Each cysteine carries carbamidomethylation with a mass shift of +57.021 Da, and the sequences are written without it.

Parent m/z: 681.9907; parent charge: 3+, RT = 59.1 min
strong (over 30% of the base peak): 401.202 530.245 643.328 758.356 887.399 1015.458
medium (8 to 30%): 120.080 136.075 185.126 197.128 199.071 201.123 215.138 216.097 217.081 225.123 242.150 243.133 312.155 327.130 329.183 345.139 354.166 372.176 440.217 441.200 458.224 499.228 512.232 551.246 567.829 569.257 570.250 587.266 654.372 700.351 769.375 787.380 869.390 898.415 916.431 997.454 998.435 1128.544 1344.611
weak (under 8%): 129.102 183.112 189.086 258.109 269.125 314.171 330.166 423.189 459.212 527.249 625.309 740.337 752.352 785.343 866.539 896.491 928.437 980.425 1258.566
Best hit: ELESQISELQEDLESER[+10.0083]
Assignment confidence: confident, 99%
Modifications: a heavy SILAC label on R17
Molecular formula: C77[13C]6H136N18[15N]4O37
Monoisotopic mass: 2042.9519 Da
Error: -0.8 ppm
Matched intensity: 82%
Source protein: Myosin-9 (MYH9, P35579)
Location: 1108-1124
Observed mass: 2042.950 Da
Order taken from the database: E1-L2
Ion assignments:
  185.126 y_1
  314.171 y_2
  401.202 y_3
  530.245 y_4
  643.328 y_5
  758.356 y_6
  887.399 y_7
  1015.458 y_8
  1128.544 y_9
  1344.611 y_11
  243.133 b_2
  372.176 b_3
  459.212 b_4
  587.266 b_5
  700.351 b_6
  787.380 b_7
  916.431 b_8
  512.232 y_4-H2O
  869.390 y_7-H2O
  997.454 y_8-H2O
  998.435 y_8-NH3
  499.228 y_8-H2O^2
  225.123 b_2-H2O
  354.166 b_3-H2O
  441.200 b_4-H2O
  569.257 b_5-H2O
  769.375 b_7-H2O
  898.415 b_8-H2O
  215.138 a_2
  183.112 int. IS-H2O
  189.086 int. ES-CO
  199.071 int. ES-H2O
  201.123 int. IS
  216.097 int. SQ
  217.081 int. ES
  242.150 int. QI
  258.109 int. QE
  312.155 int. LES-H2O
  327.130 int. ESQ-H2O
  329.183 int. SQI
  330.166 int. LES
  345.139 int. ESQ
  458.224 int. LESQ

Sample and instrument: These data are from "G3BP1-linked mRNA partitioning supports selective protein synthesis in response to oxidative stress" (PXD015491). Organism of origin: Homo sapiens. Experimental condition: strain: PC-3; material: cells; extract: streptavidin pull-down of APEX-biotinylated proteins; silac mix: light empty-vector APEX control and heavy APEX-G3BP1. The digestion used trypsin. Mass spectrometer Orbitrap Fusion Lumos, fragmentation HCD.